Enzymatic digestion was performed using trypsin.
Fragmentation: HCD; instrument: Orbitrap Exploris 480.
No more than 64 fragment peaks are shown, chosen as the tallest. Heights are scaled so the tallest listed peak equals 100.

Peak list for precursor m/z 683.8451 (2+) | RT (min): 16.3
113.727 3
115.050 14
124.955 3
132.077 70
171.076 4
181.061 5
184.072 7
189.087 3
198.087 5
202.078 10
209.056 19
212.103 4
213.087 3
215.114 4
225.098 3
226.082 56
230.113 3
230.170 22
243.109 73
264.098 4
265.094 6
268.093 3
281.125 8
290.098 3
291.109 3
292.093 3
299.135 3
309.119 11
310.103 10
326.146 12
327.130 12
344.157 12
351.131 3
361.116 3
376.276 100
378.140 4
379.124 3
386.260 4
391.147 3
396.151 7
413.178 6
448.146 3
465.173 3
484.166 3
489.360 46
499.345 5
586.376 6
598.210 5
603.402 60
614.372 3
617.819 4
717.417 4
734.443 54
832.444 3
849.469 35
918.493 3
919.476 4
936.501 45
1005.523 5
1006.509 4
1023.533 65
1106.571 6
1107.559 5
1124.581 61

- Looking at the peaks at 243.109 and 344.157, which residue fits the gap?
  Delta = 101.048; match: threonine (T) (residue mass 101.048).

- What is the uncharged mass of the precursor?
  The expression (m/z − 1.00728) × 2 evaluates to 1365.676 Da.

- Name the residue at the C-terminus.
  That is lysine (K).

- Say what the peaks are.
  * 376.28 = y1
* 489.36 = y2
* 603.40 = y3
* 734.44 = y4
* 849.47 = y5
* 936.50 = y6
* 1023.53 = y7
* 1124.58 = y8
* 243.11 = b2
* 344.16 = b3
* 586.38 = y3-NH3
* 717.42 = y4-NH3
* 832.44 = y5-NH3
* 918.49 = y6-H2O
* 919.48 = y6-NH3
* 1005.52 = y7-H2O
* 1006.51 = y7-NH3
* 1106.57 = y8-H2O
* 1107.56 = y8-NH3
* 617.82 = y9-H2O++
* 225.10 = b2-H2O
* 226.08 = b2-NH3
* 326.15 = b3-H2O
* 327.13 = b3-NH3
* 413.18 = b4-H2O
* 215.11 = a2
* 171.08 = internal TS-H2O
* 189.09 = internal TS
* 212.10 = internal QT-H2O
* 230.11 = internal QT
* 290.10 = internal SSD
* 361.12 = internal DMN
* 391.15 = internal TSSD
* 448.15 = internal SDMN
* 230.17 = intact tag

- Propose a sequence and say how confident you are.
  NQTSSDMNIK[TMT6plex], 99%

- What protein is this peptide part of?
  Uncharacterized protein (EG352_18075, A0AAD0YZ40, Chryseobacterium indologenes), residues 150 to 159 (shared; other genes: 1).

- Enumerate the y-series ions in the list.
  y1, y2, y3, y4, y5, y6, y7 and y8.